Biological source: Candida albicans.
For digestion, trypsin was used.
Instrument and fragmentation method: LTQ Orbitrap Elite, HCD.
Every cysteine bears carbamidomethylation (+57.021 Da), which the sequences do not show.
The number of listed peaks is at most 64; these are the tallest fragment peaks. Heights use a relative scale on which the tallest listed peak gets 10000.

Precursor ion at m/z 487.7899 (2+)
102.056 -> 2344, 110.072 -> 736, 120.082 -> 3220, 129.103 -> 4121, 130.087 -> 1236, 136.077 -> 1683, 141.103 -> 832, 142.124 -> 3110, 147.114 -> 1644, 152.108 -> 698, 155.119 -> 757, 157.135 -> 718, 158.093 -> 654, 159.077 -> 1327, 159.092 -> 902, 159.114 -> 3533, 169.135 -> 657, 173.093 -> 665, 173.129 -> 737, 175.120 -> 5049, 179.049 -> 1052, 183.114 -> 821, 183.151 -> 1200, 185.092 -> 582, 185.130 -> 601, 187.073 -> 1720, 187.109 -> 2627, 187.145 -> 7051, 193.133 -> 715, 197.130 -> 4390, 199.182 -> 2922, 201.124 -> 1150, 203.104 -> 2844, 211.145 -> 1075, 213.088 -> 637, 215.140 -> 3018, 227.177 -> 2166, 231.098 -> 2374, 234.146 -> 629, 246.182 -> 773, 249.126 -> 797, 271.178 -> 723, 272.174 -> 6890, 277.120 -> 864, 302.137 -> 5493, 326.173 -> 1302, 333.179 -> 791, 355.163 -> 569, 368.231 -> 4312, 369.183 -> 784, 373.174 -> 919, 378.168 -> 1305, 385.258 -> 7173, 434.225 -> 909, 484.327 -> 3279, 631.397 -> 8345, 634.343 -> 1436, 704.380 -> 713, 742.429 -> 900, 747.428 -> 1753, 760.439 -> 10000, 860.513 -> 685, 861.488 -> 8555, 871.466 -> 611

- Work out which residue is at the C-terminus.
  Arginine, written R.

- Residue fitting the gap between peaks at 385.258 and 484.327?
  Peak-to-peak difference 99.069; matches valine (V), residue mass 99.068.

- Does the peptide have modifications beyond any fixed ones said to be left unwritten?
  Nope.

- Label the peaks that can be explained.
  y1	175.120
y3	385.258
y4	484.327
y5	631.397
y6	760.439
y7	861.488
b2	215.140
y1-NH3	158.093
y2-NH3	271.178
y3-NH3	368.231
y6-H2O	742.429
b2-H2O	197.130
b3-H2O	326.173
a2	187.145
internal-PL-CO	183.151
internal-TE-CO	203.104
internal-PL	211.145
internal-TE-H2O	213.088
internal-TE	231.098
internal-EF-CO	249.126
internal-EF	277.120
internal-TEF	378.168
immonium E	102.056
immonium F	120.082

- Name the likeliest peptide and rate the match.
  ITEFVPLR
Assignment confidence: 99%
Probably mixed in: ILISLTGEK (2+, m/z 487.30): y1 147.114, b2 227.177, y3 333.179, y4 434.225, y6 634.343, y7 747.428, y8 860.513